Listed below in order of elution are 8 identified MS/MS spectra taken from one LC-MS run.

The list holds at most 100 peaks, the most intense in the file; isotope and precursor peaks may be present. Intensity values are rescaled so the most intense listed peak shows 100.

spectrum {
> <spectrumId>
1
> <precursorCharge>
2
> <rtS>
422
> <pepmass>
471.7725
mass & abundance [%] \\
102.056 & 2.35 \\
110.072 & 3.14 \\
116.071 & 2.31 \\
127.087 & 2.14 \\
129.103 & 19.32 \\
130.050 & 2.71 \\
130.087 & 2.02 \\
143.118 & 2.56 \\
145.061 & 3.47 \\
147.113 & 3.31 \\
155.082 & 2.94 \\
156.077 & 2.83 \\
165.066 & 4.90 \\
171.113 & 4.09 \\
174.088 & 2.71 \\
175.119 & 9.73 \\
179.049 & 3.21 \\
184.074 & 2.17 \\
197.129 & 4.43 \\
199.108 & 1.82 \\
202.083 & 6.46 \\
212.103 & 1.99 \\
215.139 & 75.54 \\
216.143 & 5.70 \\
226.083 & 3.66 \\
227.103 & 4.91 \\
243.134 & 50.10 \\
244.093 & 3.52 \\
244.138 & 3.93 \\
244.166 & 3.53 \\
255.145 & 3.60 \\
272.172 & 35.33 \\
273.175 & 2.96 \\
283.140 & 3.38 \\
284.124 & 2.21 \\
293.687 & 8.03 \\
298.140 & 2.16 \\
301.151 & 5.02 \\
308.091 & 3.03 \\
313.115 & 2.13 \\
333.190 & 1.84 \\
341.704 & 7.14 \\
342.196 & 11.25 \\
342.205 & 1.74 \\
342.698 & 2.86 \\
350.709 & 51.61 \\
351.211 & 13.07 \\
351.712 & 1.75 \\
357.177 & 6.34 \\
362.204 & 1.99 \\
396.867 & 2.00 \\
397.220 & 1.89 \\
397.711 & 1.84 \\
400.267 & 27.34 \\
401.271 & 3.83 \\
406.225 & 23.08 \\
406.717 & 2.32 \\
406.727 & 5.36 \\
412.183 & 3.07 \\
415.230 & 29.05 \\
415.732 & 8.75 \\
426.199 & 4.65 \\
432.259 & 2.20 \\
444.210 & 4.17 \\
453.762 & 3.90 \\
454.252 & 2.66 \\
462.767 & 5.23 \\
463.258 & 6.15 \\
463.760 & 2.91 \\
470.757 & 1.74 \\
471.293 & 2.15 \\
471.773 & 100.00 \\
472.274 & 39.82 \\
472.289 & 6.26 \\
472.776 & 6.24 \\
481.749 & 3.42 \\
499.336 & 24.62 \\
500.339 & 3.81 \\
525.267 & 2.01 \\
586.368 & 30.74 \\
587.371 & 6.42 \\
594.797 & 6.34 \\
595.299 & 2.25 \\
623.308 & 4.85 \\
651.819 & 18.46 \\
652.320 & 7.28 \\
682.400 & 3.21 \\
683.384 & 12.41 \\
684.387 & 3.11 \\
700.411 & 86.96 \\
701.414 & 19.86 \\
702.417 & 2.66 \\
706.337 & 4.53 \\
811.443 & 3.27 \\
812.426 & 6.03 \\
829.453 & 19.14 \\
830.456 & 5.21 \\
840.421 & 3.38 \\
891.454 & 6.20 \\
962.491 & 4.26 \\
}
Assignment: LENSVKPR - 99%
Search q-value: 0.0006
Matched peaks:
y1: 175.119
y2: 272.172
y3: 400.267
y4: 499.336
y5: 586.368
y5++: 293.687
y6: 700.411
y6++: 350.709
y7: 829.453
y7++: 415.230
b2: 243.134
b3: 357.177
b4: 444.210
y2-NH3: 255.145
y6-H2O: 682.400
y6-NH3: 683.384
y6-H2O++: 341.704
y6-NH3++: 342.196
y7-H2O: 811.443
y7-NH3: 812.426
y7-H2O++: 406.225
y7-NH3++: 406.717
b4-H2O: 426.199
b5-H2O: 525.267
a2: 215.139
precursor-H2O++: 462.767
precursor-NH3++: 463.258
precursor++: 471.773
internal-NS-CO: 174.088
internal-NS-H2O: 184.074
internal-NS: 202.083
internal-EN-H2O: 226.083
internal-EN: 244.093
internal-NSV-H2O: 283.140
internal-NSV: 301.151
imm E: 102.056
a2 isotope: 216.143
b2 isotope: 244.138
y2 isotope: 273.175
y6-H2O++ isotope: 342.205
y6-NH3++ isotope: 342.698
y6++ isotope: 351.211
y6++ 2nd isotope: 351.712
y3 isotope: 401.271
y7-H2O++ isotope: 406.727
y7++ isotope: 415.732
precursor-NH3++ isotope: 463.760
precursor++ isotope: 472.274
precursor++ 2nd isotope: 472.776
y4 isotope: 500.339
y5 isotope: 587.371
y6-NH3 isotope: 684.387
y6 isotope: 701.414
y6 2nd isotope: 702.417
y7 isotope: 830.456
Another precursor seems to contribute: IGGPEAGKSEQSGAK (3+), giving y1 147.113, b2 171.113, y4 362.204, y7 706.337, y9 891.454, y10 962.491

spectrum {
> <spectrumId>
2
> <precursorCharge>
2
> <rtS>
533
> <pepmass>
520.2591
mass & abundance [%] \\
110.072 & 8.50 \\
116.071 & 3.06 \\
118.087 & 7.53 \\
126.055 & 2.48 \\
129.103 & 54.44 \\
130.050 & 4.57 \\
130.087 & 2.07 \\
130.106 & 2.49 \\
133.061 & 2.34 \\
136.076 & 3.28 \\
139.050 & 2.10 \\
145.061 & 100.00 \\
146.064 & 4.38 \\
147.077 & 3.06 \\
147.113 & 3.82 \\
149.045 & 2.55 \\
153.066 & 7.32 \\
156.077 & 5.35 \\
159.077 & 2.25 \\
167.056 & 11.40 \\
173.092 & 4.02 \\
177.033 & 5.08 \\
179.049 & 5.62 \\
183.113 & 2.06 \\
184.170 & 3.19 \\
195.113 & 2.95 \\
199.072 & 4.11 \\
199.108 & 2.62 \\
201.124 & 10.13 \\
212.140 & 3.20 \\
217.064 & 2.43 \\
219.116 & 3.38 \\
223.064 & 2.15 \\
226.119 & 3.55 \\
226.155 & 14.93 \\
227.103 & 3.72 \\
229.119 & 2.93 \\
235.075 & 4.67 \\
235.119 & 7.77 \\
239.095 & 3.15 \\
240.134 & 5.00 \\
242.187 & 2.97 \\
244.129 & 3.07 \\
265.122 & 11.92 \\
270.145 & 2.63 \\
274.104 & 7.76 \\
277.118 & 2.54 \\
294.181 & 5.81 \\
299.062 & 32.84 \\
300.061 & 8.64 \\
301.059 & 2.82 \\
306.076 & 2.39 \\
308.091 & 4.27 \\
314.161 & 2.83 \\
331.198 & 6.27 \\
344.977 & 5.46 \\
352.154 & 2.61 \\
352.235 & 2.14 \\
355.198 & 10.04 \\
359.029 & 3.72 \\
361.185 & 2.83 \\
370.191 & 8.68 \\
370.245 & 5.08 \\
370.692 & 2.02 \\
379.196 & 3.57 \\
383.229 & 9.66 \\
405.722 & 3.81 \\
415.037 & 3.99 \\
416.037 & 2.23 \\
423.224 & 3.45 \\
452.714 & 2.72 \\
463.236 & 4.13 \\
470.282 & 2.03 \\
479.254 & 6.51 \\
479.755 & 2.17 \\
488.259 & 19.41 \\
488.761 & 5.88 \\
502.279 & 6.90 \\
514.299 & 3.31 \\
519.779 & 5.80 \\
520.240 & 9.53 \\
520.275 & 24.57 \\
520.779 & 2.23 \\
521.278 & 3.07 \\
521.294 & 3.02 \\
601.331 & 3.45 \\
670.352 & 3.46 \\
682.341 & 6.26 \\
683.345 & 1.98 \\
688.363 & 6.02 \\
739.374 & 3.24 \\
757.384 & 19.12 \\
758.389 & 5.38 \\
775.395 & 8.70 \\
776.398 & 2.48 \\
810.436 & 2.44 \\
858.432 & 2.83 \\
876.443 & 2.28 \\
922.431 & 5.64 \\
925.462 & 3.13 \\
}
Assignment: KLQGSSSSM[Oxidation]V - 90%
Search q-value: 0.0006
Matched peaks:
y1: 118.087
y2: 265.122
y3: 352.154
b2: 242.187
b3: 370.245
b5: 514.299
b6: 601.331
b7: 688.363
b8: 775.395
b9: 922.431
y2-CH4SO: 201.124
b3-H2O: 352.235
b7-H2O: 670.352
b8-H2O: 757.384
b8-H2O++: 379.196
b9-CH4SO: 858.432
b9-H2O++: 452.714
precursor-CH4SO++: 488.259
precursor-CH4SO++ isotope: 488.761
b8-H2O isotope: 758.389
b8 isotope: 776.398

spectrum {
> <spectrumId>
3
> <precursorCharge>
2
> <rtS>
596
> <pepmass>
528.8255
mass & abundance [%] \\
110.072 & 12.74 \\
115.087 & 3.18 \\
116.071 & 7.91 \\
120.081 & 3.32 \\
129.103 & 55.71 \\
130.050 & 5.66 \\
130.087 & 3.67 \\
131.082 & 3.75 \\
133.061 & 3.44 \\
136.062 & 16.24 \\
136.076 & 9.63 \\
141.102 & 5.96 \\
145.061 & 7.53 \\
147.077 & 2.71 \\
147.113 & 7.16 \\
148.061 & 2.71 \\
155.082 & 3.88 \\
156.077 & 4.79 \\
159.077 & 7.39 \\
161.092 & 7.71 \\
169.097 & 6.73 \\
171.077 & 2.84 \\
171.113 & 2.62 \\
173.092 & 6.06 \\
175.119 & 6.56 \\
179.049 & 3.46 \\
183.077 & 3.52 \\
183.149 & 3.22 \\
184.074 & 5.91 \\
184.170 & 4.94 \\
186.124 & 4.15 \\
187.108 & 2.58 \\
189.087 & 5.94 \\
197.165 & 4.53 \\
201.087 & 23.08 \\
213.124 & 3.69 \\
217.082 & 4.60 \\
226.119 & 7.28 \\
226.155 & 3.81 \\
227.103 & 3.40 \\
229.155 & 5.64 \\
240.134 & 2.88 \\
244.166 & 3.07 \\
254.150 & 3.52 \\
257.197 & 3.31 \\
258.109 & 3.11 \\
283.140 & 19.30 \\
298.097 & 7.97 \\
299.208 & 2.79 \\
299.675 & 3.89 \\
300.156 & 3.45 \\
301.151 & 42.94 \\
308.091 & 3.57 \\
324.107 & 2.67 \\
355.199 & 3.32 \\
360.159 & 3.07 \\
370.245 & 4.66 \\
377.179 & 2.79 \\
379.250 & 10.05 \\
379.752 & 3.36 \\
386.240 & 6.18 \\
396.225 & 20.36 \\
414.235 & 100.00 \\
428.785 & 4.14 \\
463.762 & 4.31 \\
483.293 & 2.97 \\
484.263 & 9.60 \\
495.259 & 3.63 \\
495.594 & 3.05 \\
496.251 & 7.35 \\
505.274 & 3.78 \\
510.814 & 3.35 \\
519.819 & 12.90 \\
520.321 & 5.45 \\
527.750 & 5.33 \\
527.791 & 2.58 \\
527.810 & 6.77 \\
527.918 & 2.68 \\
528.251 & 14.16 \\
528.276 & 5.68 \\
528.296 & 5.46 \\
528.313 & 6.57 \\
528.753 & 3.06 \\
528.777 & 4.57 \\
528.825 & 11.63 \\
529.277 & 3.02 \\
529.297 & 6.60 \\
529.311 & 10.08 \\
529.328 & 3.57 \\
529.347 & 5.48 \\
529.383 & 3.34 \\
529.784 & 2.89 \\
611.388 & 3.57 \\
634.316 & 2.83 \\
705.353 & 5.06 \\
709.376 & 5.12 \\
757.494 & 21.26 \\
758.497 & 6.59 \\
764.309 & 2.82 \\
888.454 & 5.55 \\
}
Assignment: EAVPEKKKK - 90%
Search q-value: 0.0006
Matched peaks:
y1: 147.113
y6: 757.494
y6++: 379.250
y7++: 428.785
b2: 201.087
b3: 300.156
y1-H2O: 129.103
y1-NH3: 130.087
y2-H2O: 257.197
y6-H2O++: 370.245
b2-H2O: 183.077
a2: 173.092
precursor-H2O++: 519.819
precursor++: 528.825
y6++ isotope: 379.752
precursor-H2O++ isotope: 520.321
y6 isotope: 758.497

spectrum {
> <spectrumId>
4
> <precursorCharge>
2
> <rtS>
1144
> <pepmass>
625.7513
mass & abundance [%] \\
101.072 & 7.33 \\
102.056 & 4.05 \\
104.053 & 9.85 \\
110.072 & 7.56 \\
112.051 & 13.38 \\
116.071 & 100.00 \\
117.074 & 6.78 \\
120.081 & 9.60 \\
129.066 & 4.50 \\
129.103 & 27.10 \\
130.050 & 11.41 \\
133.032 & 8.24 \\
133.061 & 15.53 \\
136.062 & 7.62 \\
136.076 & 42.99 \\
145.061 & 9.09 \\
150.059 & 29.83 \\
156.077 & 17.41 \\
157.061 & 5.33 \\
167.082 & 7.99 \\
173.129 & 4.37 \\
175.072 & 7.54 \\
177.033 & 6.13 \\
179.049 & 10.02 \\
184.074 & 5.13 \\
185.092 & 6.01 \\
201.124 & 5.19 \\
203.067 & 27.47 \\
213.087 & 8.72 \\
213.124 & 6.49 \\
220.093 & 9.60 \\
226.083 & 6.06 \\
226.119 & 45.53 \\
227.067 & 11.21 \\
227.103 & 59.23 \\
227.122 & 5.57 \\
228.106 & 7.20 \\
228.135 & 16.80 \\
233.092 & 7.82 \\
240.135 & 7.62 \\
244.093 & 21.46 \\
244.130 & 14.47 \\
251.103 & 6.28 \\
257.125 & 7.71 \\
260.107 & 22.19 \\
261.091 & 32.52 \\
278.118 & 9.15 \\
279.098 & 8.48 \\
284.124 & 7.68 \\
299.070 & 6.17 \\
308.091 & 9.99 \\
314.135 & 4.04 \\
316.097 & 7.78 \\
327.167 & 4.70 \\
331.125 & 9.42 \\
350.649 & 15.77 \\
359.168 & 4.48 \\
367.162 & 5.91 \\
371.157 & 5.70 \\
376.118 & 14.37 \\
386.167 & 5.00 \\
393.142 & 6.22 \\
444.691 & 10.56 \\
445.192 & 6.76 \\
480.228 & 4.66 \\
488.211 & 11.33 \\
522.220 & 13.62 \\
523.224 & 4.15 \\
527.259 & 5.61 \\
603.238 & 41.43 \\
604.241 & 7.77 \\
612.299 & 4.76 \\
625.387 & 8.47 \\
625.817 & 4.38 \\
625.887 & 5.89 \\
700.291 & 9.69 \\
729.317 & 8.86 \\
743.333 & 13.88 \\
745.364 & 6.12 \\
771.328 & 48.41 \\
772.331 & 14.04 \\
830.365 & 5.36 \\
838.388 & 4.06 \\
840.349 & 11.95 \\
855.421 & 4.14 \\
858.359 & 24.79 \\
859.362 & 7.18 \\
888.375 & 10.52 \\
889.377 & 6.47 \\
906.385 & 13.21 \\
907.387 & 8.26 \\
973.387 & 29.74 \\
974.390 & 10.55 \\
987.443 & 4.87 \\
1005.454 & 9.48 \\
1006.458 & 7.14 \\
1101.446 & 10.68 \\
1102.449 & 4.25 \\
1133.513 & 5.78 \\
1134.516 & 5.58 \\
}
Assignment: [Acetyl]-SDSRDPASDQM - 99%
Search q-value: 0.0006
Matched peaks:
y1: 150.059
y2: 278.118
y3: 393.142
b1: 130.050
b4: 488.211
b5: 603.238
b6: 700.291
b6++: 350.649
b7: 771.328
b7++: 386.167
b8: 858.359
b9: 973.387
b10: 1101.446
y2-H2O: 260.107
y2-NH3: 261.091
y3-NH3: 376.118
b2-H2O: 227.067
b8-H2O: 840.349
a1: 102.056
a7: 743.333
a8: 830.365
internal-DPA: 284.124
internal-SDQ: 331.125
internal-DSR: 359.168
internal-DPAS: 371.157
imm Q: 101.072
imm M: 104.053
b5 isotope: 604.241
b7 isotope: 772.331
b8 isotope: 859.362
b9 isotope: 974.390
b10 isotope: 1102.449

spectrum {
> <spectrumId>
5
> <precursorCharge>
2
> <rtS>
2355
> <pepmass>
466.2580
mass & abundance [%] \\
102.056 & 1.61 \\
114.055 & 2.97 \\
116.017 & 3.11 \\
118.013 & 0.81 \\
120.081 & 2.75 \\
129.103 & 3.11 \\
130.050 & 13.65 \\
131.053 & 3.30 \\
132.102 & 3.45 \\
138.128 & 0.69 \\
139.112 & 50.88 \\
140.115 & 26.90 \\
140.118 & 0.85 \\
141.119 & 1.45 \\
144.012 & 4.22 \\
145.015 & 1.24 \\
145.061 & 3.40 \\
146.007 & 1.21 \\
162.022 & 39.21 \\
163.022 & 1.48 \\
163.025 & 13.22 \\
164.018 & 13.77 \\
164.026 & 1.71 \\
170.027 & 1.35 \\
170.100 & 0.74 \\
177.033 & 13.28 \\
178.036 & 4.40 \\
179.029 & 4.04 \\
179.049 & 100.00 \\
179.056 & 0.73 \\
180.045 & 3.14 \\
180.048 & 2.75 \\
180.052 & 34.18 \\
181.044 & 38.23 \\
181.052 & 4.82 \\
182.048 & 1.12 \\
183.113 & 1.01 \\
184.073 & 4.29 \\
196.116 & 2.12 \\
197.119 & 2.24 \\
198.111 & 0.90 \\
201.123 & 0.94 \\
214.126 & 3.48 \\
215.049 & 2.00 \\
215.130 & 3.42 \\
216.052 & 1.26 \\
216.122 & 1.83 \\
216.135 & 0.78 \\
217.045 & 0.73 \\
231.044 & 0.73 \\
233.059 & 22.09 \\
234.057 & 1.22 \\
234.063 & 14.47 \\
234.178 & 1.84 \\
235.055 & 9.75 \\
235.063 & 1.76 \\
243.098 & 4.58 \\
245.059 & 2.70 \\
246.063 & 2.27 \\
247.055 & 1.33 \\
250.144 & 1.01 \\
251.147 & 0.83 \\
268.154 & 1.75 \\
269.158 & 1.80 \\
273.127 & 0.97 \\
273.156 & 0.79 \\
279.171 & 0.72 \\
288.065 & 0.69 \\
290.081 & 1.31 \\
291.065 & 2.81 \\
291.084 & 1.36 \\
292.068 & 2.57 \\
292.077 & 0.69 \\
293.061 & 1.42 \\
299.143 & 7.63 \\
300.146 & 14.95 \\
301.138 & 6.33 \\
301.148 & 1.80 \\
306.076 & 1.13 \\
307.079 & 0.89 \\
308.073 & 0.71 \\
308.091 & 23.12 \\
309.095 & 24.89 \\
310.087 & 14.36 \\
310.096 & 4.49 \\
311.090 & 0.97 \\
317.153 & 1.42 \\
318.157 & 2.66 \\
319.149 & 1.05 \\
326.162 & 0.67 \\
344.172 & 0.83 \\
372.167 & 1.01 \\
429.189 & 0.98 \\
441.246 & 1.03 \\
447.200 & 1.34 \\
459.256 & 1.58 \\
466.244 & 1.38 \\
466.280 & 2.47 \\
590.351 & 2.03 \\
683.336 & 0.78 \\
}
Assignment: [Acetyl]-AEVGSKSVL - 90%
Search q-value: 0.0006
Matched peaks:
y1: 132.102
y6: 590.351
b1: 114.055
b2: 243.098
b6-NH3++: 299.143
b7-H2O: 683.336
imm E: 102.056

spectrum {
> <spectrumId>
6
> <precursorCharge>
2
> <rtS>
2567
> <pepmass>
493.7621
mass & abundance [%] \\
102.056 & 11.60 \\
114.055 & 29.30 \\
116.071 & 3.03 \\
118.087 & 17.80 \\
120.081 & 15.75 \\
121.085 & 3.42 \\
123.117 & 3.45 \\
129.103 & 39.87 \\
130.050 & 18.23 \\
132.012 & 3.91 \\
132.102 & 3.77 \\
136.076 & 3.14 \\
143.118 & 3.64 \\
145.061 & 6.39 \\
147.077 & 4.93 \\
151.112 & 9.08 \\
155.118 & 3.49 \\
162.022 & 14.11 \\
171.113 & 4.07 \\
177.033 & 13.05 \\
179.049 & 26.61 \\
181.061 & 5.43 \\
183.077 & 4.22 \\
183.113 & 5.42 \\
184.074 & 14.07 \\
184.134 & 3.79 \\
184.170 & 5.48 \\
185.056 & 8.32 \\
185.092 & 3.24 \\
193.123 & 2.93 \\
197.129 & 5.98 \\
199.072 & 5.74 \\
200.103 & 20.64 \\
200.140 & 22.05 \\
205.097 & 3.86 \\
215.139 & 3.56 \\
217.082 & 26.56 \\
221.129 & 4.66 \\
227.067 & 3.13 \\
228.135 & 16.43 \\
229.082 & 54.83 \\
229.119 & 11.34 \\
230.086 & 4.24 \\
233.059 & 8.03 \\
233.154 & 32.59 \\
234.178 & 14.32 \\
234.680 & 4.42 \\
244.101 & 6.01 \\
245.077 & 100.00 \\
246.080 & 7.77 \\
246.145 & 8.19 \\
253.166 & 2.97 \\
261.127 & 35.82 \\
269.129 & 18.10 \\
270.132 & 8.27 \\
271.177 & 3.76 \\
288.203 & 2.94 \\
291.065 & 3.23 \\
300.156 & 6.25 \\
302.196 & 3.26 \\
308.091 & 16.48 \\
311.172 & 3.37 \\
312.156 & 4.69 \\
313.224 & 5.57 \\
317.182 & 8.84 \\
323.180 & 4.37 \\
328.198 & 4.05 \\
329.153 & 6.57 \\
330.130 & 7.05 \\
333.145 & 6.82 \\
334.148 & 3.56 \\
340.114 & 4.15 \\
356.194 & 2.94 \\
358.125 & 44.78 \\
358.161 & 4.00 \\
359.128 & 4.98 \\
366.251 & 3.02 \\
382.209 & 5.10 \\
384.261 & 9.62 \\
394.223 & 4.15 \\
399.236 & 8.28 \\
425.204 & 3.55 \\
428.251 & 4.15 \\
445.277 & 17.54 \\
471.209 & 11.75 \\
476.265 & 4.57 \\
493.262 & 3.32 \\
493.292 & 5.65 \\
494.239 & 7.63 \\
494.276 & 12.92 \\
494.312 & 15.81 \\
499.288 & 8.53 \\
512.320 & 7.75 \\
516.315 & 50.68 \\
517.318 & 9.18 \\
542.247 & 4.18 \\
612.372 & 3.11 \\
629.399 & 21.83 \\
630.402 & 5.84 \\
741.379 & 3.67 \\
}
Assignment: [Acetyl]-ADEIAKAQV - 99%
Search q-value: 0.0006
Matched peaks:
y1: 118.087
y2: 246.145
y3: 317.182
y4: 445.277
y5: 516.315
y6: 629.399
b1: 114.055
b2: 229.082
b3: 358.125
b4: 471.209
b5: 542.247
b7: 741.379
y2-H2O: 228.135
y2-NH3: 229.119
y3-NH3: 300.156
y4-NH3: 428.251
y5-NH3: 499.288
y6-NH3: 612.372
b3-H2O: 340.114
a3: 330.130
internal-AKA: 271.177
internal-IAK: 313.224
internal-KAQ: 328.198
internal-DEI: 358.161
internal-IAKA: 384.261
internal-AKAQ: 399.236
imm E: 102.056
b2 isotope: 230.086
b3 isotope: 359.128
y5 isotope: 517.318
y6 isotope: 630.402

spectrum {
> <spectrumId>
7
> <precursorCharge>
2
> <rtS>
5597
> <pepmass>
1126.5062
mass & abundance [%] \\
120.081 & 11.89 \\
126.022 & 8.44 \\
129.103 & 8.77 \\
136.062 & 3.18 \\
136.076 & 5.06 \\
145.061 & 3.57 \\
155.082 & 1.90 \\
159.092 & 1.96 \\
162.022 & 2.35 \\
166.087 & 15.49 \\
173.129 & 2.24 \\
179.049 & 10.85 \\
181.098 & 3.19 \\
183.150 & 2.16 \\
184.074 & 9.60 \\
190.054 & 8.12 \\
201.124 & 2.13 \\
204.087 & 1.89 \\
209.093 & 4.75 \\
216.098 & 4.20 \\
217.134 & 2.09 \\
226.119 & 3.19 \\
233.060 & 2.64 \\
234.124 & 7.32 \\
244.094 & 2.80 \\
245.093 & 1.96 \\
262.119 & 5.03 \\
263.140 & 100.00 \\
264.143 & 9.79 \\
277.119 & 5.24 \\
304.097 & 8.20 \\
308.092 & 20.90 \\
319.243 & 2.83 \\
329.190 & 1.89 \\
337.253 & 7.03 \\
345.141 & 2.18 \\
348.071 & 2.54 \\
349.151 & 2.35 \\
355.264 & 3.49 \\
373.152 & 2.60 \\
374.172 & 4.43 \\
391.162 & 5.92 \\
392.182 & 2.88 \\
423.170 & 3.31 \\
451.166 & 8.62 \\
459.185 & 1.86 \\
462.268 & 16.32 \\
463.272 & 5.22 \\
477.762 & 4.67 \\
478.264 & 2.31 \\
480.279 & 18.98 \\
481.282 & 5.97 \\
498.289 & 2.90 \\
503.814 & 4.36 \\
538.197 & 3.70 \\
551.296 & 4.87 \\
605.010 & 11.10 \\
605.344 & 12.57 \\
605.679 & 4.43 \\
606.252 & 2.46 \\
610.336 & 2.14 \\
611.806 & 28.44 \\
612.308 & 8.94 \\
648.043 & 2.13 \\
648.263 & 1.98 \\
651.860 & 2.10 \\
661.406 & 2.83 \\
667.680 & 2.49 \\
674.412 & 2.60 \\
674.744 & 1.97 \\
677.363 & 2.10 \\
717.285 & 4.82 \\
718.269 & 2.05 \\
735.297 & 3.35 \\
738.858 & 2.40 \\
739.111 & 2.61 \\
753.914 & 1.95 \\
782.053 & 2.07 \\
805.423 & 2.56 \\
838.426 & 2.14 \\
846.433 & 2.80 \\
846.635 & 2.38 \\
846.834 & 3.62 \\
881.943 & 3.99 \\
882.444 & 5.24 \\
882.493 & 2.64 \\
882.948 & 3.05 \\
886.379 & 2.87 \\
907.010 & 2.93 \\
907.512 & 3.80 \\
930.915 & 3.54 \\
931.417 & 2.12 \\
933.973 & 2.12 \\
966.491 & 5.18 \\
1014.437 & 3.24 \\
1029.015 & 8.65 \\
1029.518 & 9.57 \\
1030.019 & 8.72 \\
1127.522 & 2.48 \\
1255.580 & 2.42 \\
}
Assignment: [Acetyl]-M[Oxidation]NFSGKYQLQSQENFEPF - 99%
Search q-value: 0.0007
Matched peaks:
y1: 166.087
y2: 263.140
y3: 392.182
b1: 190.054
b2: 304.097
b3: 451.166
b4: 538.197
b7: 886.379
b8: 1014.437
b10: 1255.580
b15++: 930.915
y3-H2O: 374.172
a3: 423.170
internal-SQE: 345.141
internal-NFS: 349.151
internal-ENF-H2O: 373.152
internal-ENF: 391.162
internal-SQEN: 459.185
imm F: 120.081
imm Y: 136.076
y2 isotope: 264.143
b15++ isotope: 931.417

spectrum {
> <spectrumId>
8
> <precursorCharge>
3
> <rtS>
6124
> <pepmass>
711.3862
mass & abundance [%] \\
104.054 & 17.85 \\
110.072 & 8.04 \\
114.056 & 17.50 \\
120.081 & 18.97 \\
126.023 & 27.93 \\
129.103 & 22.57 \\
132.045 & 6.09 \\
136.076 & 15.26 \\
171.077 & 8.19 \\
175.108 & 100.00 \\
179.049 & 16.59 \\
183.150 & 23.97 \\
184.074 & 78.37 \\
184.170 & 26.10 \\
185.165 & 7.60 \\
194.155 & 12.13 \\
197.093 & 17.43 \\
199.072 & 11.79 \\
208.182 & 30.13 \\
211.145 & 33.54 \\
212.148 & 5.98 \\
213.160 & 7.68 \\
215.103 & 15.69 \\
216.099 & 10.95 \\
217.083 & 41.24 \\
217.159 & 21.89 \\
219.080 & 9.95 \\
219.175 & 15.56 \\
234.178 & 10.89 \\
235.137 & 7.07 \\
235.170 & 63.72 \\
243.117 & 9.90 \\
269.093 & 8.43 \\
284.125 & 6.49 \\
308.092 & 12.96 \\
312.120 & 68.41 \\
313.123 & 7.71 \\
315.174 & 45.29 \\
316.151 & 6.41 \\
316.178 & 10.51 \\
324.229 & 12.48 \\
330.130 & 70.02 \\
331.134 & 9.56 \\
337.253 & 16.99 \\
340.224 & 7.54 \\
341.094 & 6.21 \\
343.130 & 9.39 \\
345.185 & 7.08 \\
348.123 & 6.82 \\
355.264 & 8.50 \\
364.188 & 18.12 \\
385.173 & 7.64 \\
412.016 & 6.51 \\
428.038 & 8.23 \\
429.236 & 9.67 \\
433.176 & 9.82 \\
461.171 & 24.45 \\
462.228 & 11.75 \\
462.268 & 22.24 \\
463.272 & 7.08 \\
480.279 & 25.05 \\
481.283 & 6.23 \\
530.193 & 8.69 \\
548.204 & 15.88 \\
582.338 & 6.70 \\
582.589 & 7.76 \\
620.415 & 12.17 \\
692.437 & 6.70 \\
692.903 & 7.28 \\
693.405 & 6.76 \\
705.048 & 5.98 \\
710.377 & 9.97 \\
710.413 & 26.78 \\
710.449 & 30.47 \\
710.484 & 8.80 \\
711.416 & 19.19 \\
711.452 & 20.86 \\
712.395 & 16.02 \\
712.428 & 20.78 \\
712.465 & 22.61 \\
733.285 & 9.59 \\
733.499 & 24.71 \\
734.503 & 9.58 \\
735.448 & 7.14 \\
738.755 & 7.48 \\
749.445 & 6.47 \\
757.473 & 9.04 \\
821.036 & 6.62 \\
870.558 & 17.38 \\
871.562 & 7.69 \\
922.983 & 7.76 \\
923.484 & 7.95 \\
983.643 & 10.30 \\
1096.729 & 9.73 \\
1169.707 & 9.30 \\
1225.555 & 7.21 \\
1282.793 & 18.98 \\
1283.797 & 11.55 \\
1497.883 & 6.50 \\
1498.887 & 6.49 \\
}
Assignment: [Acetyl]-ATDMSQGELIHPKALPLIVG - 90%
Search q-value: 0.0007
Matched peaks:
y2: 175.108
b1: 114.056
b2: 215.103
b3: 330.130
b4: 461.171
b5: 548.204
b7: 733.285
b11: 1225.555
b17++: 922.983
b2-H2O: 197.093
b3-H2O: 312.120
b5-H2O: 530.193
a4: 433.176
internal-LPL: 324.229
internal-TDM: 348.123
internal-PKALPL: 620.415
imm M: 104.054
imm H: 110.072
b3-H2O isotope: 313.123
b3 isotope: 331.134
b17++ isotope: 923.484

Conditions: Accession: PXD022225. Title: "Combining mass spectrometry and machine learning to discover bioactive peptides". In terms of species, the sample is from Mus musculus. Enzyme: none (no digestion step). Fragmentation by HCD.